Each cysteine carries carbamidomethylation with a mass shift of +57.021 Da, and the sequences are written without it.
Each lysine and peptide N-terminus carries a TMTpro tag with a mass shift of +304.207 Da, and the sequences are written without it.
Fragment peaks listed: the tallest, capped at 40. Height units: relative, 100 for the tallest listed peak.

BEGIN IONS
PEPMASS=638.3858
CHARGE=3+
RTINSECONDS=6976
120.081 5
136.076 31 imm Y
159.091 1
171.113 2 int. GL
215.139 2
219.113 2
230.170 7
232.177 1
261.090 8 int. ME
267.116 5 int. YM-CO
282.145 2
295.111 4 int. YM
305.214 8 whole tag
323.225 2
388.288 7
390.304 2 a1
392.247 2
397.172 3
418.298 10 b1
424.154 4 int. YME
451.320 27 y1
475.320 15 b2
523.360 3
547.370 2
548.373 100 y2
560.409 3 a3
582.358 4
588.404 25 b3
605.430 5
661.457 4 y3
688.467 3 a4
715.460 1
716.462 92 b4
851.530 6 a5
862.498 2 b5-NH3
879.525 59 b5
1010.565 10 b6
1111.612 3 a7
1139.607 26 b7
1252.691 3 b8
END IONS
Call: LGLQYMELIPK (99%)
Modified residues: only the fixed ones
Chemical formula: C77[13C]14H151N15[15N]4O22S
Calculated mass: 1912.1353 Da
Error: +0.1 ppm
Intensity explained: 90%
Protein: LIM and cysteine-rich domains protein 1 (Lmcd1, Q8VEE1)
Protein positions: 129-139
Observed mass: 1912.136 Da
Residues whose order the peaks leave open: none

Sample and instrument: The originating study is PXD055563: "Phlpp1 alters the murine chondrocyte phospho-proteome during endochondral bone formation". This sample is of Mus musculus origin. The sample: material: chondrocytes; extract: total protein (unenriched); fraction: 08. Cleaved with trypsin. For these measurements the instrument was Orbitrap Fusion Lumos.